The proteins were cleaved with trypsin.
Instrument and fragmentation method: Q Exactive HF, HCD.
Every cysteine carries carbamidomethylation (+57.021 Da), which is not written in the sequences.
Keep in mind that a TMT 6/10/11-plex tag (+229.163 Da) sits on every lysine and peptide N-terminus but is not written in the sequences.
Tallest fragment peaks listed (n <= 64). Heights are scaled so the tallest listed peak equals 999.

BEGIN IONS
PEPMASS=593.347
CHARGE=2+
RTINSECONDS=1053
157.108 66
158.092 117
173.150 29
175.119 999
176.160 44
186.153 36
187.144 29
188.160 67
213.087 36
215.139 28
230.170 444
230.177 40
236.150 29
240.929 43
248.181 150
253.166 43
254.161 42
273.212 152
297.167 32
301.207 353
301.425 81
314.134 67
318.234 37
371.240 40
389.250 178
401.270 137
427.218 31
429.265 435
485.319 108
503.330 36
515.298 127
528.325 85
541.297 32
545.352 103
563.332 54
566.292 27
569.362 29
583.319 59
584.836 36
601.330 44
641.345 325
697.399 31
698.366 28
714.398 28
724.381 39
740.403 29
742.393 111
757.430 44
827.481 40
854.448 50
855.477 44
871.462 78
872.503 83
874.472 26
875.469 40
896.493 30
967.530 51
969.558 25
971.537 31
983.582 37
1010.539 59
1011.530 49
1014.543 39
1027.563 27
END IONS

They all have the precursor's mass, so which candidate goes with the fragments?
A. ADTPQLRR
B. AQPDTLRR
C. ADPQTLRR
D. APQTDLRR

Selected: B, AQPDTLRR.

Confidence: good, 90%
Fragment assignments: 175.119 y(1) +R; 545.352 y(4) +TLR; 757.430 y(6) +PD; 301.207 b(1) +A; 429.265 b(2) +Q; 641.345 b(4) +PD; 742.393 b(5) +T; 855.477 b(6) +L; 157.108 y(1)-H2O; 158.092 y(1)-NH3; 528.325 y(4)-NH3; 740.403 y(6)-NH3; 724.381 b(5)-H2O; 273.212 a(1); 401.270 a(2); 714.398 a(5); 827.481 a(6); 584.836 prec-NH3(2+); 187.144 internal-TL-CO; 213.087 internal-PD; 215.139 internal-TL; 314.134 internal-PDT; 371.240 internal-TLR; 427.218 internal-PDTL; 583.319 internal-PDTLR; 230.170 tag ion